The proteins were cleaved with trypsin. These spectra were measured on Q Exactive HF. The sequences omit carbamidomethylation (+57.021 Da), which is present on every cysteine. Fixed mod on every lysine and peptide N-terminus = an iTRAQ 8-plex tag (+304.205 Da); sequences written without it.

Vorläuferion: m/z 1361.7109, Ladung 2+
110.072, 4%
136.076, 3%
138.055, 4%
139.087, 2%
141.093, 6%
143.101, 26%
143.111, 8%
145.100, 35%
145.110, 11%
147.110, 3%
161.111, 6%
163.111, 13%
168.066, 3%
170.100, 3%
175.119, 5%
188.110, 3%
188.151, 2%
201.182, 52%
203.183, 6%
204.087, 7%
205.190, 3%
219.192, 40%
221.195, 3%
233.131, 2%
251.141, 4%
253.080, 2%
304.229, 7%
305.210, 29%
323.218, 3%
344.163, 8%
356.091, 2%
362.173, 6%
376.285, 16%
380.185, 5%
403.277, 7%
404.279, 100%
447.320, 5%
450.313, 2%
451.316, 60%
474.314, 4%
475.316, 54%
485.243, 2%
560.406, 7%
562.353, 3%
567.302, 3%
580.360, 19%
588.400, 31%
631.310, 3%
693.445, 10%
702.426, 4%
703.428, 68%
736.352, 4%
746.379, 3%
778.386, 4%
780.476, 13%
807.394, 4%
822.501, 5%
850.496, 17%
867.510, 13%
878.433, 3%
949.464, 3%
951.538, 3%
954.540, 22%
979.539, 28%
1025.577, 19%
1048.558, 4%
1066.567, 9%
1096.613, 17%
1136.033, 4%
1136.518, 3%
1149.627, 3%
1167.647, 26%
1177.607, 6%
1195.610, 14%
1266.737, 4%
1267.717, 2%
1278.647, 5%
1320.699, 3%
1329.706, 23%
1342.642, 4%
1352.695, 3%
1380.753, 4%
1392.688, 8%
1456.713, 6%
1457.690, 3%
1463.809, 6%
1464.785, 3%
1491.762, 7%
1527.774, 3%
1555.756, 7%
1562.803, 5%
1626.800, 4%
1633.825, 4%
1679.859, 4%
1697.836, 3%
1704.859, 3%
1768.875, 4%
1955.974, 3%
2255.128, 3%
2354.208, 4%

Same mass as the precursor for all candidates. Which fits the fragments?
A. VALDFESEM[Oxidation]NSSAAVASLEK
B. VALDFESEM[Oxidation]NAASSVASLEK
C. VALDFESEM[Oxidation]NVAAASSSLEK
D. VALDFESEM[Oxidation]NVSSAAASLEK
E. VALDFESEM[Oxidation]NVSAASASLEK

C, sequence VALDFESEM[Oxidation]NVAAASSSLEK.

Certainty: 99%
Peak identities:
ion	m/z
b1	404.279
b4	703.428
y1	451.316
b2	475.316
b3	588.400
intact tag	305.210
b6	979.539
y9	1167.647
parent-CH4SO++	1329.706
y6	954.540
y7	1025.577
y2	580.360
b5	850.496
y8	1096.613
a1	376.285
b8	1195.610
y4	780.476
y5	867.510
y3	693.445
b7	1066.567
b10-CH4SO	1392.688
b11-CH4SO	1491.762
b11	1555.756
a3	560.406
b8-H2O	1177.607
b12-CH4SO	1562.803
b9-CH4SO	1278.647
a5	822.501
a2	447.320
y11	1380.753
b7-H2O	1048.558
b12	1626.800
b13-CH4SO	1633.825
b9	1342.642
b14	1768.875
a11	1527.774
parent-H2O++	1352.695
y16-CH4SO	1955.974
a6	951.538
y9-H2O	1149.627
y2-H2O	562.353
b13	1697.836
y19-CH4SO	2255.128